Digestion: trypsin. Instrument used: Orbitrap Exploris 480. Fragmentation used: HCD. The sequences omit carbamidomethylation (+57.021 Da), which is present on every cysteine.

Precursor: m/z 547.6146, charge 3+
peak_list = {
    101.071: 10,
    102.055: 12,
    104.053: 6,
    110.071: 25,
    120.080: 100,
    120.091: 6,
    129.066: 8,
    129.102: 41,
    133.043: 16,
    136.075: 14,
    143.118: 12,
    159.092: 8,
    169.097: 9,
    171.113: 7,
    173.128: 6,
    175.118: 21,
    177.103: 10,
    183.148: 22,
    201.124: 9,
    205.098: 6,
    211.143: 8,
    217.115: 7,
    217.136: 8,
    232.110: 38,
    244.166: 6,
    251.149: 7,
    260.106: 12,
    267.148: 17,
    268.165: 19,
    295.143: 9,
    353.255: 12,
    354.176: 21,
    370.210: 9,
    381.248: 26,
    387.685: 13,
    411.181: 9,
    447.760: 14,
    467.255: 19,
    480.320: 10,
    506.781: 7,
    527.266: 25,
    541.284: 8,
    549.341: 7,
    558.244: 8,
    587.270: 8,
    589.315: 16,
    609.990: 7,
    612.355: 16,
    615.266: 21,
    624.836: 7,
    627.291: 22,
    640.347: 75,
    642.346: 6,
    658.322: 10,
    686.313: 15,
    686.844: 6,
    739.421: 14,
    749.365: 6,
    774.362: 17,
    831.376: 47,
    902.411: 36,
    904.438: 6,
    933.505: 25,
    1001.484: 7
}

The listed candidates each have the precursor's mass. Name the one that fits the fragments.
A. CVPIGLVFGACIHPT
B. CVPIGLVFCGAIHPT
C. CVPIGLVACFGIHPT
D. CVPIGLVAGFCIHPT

D - CVPIGLVAGFCIHPT.

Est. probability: 0.99
Fragment ions: 101.071 (AG-CO internal), 102.055 (y(1)-H2O), 110.071 (immonium H), 120.080 (immonium F), 129.066 (AG internal), 133.043 (a(1)), 143.118 (IG-CO internal), 171.113 (IG internal), 177.103 (GF-CO internal), 183.148 (PI-CO internal), 205.098 (GF internal), 211.143 (PI internal), 217.115 (y(2)), 232.110 (a(2)), 251.149 (IH internal), 260.106 (b(2)), 268.165 (PIG internal), 354.176 (y(3)), 381.248 (PIGL internal), 387.685 (y(6)²⁺), 411.181 (CIH internal), 467.255 (y(4)), 480.320 (PIGLV internal), 527.266 (b(5)), 558.244 (FCIH internal), 612.355 (a(6)), 627.291 (y(5)), 640.347 (b(6)), 739.421 (b(7)), 774.362 (y(6)), 831.376 (y(7)), 902.411 (y(8)), 1001.484 (y(9))